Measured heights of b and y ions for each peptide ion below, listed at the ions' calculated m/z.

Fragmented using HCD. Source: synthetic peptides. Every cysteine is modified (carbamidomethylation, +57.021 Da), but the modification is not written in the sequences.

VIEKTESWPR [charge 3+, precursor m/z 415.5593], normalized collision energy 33
175.12 20 y1
213.16 6 b2
272.17 39 y2
388.19 1 y6++
452.24 19 y7++
458.25 14 y3
516.76 6 y8++
545.28 43 y4
573.30 5 y9++
674.33 35 y5
775.37 100 y6
903.47 23 y7
1032.51 7 y8

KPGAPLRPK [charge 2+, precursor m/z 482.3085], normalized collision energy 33
147.11 19 y1
226.15 14 b2
244.17 4 y2
283.18 8 b3
305.71 4 y5++
341.22 4 y6++
354.21 8 b4
409.26 5 b8++
418.26 32 y8++
610.40 34 y5
681.44 12 y6
720.45 4 b7
738.46 49 y7
835.51 100 y8

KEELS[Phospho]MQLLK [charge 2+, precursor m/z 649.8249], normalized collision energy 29
147.11 100 y1
258.14 29 b2
260.20 82 y2
373.28 33 y3
387.19 16 b3
632.38 16 y5
799.38 29 y6
926.37 33 b7
1039.45 37 b8
1041.51 14 y8
1152.54 31 b9
1170.55 22 y9

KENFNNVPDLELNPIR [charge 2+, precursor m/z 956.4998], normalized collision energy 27
175.12 5 y1
258.14 2 b2
372.19 3 b3
385.26 9 y3
499.30 3 y4
519.26 4 b4
612.38 8 y5
633.30 2 b5
741.43 4 y6
747.34 5 b6
846.41 28 b7
854.51 15 y7
892.45 3 y15++
969.54 3 y8
1058.49 8 b9
1066.59 100 y9
1165.66 12 y10
1279.70 10 y11
1300.62 3 b11
1393.74 11 y12
1413.70 2 b12
1527.74 3 b13
1540.81 6 y13
1654.85 4 y14
1737.88 1 b15
1783.90 2 y15

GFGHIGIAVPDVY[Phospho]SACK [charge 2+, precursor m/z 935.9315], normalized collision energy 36
147.11 22 y1
307.14 29 y2
378.18 9 y3
399.18 65 b4
465.21 27 y4
512.26 18 b5
569.28 26 b6
682.37 17 b7
708.24 28 y5
753.40 30 b8
807.31 23 y6
852.47 24 b9
1019.39 100 y8
1189.50 9 y10
1359.60 20 y12